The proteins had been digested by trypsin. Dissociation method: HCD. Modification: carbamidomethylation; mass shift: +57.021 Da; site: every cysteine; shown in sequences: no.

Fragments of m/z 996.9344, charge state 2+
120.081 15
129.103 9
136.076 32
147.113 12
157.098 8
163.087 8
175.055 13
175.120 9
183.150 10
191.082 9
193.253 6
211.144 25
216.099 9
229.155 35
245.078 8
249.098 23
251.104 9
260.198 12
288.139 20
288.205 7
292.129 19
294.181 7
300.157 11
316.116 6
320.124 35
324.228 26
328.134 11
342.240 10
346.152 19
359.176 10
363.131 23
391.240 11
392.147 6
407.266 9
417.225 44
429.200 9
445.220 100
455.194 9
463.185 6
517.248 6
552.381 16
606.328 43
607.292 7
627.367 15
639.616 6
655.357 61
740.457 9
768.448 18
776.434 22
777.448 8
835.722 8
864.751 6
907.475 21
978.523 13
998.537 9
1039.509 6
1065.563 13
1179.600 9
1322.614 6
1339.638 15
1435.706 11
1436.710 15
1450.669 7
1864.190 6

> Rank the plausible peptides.
1. [Carbamyl]-FGDYQCNSAMGISQMLK | 99%

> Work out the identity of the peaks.
120.081 -> immonium F | 129.103 -> y1-18 | 136.076 -> immonium Y | 147.113 -> y1 | 163.087 -> a1 | 191.082 -> b1 | 260.198 -> y2 | 363.131 -> b3 | 391.240 -> y3 | 606.328 -> y5 | 776.434 -> y7 | 907.475 -> y8 | 978.523 -> y9 | 1065.563 -> y10 | 1179.600 -> y11 | 1322.614 -> y12-17 | 1339.638 -> y12 | 1450.669 -> y13-17

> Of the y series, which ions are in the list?
y1, y2, y3, y5, y7, y8, y9, y10, y11 and y12.

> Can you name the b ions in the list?
b1 and b3.

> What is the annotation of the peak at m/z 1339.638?
The annotation at m/z 1339.638 is y12, which stands for the last 12 residues (CNSAMGISQMLK), charge 1+.